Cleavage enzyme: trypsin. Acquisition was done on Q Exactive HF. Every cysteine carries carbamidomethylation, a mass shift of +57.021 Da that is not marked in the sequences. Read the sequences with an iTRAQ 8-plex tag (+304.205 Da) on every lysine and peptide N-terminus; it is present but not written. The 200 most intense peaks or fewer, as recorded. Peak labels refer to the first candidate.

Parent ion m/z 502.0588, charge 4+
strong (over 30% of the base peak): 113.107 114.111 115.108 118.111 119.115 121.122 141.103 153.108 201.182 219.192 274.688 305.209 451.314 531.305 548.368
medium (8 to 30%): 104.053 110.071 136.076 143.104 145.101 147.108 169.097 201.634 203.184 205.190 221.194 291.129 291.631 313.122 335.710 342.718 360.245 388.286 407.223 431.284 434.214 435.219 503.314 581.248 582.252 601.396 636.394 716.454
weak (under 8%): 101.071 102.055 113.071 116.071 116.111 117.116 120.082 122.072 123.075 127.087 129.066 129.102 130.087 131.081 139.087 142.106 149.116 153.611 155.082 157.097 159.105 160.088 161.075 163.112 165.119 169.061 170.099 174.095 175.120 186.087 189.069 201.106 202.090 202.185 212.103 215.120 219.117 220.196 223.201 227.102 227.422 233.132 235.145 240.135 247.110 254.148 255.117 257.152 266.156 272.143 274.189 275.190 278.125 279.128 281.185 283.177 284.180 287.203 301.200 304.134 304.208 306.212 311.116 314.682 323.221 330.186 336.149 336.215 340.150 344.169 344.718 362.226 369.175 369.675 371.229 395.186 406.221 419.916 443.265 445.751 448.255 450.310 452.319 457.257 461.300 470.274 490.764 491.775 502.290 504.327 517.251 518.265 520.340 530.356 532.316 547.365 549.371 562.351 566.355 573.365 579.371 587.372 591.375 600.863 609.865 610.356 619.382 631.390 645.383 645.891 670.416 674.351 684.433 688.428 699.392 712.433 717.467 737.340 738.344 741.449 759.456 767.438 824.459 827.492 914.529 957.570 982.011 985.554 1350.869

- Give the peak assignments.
  - y1, 451.314
- y2, 548.368
- y2(2+), 274.688
- y4, 716.454
- b2, 531.305
- b4, 699.392
- b5(2+), 566.355
- b6(2+), 609.865
- b7(2+), 645.383
- y2-H2O, 530.356
- y3-H2O, 601.396
- b6-H2O(2+), 600.863
- int APA, 240.135
- int AKS-H2O, 573.365
- int AKS, 591.375
- int PAKS, 688.428
- immonium E, 102.055
- intact tag, 305.209
- tag reporter, 113.107
- tag reporter, 114.111
- tag reporter, 115.108
- tag reporter, 116.111
- tag reporter, 117.116
- tag reporter, 118.111
- tag reporter, 119.115
- tag reporter, 121.122
- y2(2+) M+1, 275.190
- intact tag M+1, 306.212
- y1 M+1, 452.319
- y2 M+1, 549.371
- b7(2+) M+1, 645.891

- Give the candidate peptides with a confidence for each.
  * PEPAKSAPAPK, 0.99

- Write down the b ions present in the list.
  b2, b4, b5, b6 and b7.